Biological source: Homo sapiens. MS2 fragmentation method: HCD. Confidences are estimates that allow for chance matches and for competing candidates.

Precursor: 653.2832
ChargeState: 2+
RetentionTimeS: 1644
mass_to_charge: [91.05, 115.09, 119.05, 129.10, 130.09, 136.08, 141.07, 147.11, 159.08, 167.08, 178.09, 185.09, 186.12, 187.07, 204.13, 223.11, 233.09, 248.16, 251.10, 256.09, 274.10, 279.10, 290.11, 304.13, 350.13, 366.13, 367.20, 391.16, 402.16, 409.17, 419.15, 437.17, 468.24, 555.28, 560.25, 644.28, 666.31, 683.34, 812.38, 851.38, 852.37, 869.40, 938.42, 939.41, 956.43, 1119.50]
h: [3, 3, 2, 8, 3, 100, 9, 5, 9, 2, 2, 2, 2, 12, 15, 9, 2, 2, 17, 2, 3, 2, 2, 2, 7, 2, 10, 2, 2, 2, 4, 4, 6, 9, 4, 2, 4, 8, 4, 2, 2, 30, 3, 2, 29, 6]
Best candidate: ADYSGQ[Deamidated]QSTYGK (prob. 98%)
Modifications: deamidation on Q6
Theoretical neutral mass: 1304.5521 Da
Bond coverage: 10 of 11
Source protein: Heterogeneous nuclear ribonucleoprotein D-like (HNRNPDL, O14979)
Residues: 394-405
Taxon: Homo sapiens
Residues whose order the peaks leave open: A1-D2
Explained peaks: {"129.10": "y1-H2O", "130.09": "y1-NH3", "136.08": "imm(Y)", "147.11": "y1", "159.08": "a2", "186.12": "y2-H2O", "187.07": "b2", "204.13": "y2", "223.11": "internal-YS-CO", "233.09": "internal-YS-H2O", "251.10": "internal-YS", "256.09": "internal-SGQ[Deamidated]-H2O", "274.10": "internal-SGQ[Deamidated]", "279.10": "internal-DY", "350.13": "b3", "366.13": "internal-DYS", "367.20": "y3", "402.16": "internal-SGQ[Deamidated]Q", "409.17": "a4", "419.15": "b4-H2O", "437.17": "b4", "468.24": "y4", "555.28": "y5", "560.25": "y10(2+)", "644.28": "prec-H2O(2+)", "666.31": "y6-NH3", "683.34": "y6", "812.38": "y7", "852.37": "y8-NH3", "869.40": "y8", "938.42": "y9-H2O", "939.41": "y9-NH3", "956.43": "y9", "1119.50": "y10"}